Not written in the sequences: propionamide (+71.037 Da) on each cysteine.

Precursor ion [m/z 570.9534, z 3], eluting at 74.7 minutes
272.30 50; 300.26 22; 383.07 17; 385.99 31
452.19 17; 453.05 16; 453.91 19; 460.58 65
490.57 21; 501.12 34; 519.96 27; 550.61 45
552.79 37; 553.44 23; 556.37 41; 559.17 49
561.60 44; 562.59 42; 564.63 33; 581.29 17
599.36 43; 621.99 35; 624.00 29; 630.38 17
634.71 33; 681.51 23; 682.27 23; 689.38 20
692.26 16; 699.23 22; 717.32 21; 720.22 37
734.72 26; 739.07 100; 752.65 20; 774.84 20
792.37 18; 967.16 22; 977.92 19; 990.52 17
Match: SFDVRPPALEPDDPR
Match confidence: very likely, 90%
PTMs: none | Chemical formula: C75H115N21O25 | Theoretical neutral mass: 1709.8373 Da | Matched intensity: 24% | Residues the ladder does not order: S1-F2, V4-E10, P11-D13, P14-R15
Labelled peaks:
272.30 50 <y2>; 300.26 22 <y5(2+)>; 383.07 17 <none>; 385.99 31 <none>
452.19 17 <none>; 453.05 16 <none>; 453.91 19 <none>; 460.58 65 <none>
490.57 21 <none>; 501.12 34 <none>; 519.96 27 <none>; 550.61 45 <none>
552.79 37 <none>; 553.44 23 <none>; 556.37 41 <none>; 559.17 49 <none>
561.60 44 <none>; 562.59 42 <none>; 564.63 33 <none>; 581.29 17 <y5-H2O>
599.36 43 <y5>; 621.99 35 <none>; 624.00 29 <none>; 630.38 17 <none>
634.71 33 <none>; 681.51 23 <y12(2+)>; 682.27 23 <none>; 689.38 20 <none>
692.26 16 <none>; 699.23 22 <none>; 717.32 21 <none>; 720.22 37 <b13(2+)>
734.72 26 <none>; 739.07 100 <y13(2+)>; 752.65 20 <none>; 774.84 20 <none>
792.37 18 <none>; 967.16 22 <none>; 977.92 19 <none>; 990.52 17 <none>

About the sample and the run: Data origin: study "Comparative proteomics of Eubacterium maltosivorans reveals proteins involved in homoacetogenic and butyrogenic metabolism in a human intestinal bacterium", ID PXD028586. Species: Eubacterium maltosivorans. Eubacterium maltosivorans, a human intestinal acetogen, was grown on lactate plus acetate, on H2/CO2, or on glucose to find proteins involved in lactate use and in the Wood-Ljungdahl pathway. Cell proteomes from each growth condition (three biological replicates each) were compared. Peptides were produced with trypsin as the protease. Run on LTQ Orbitrap, fragmented with CID. MS2 resolution: low (0.5 m/z tolerance).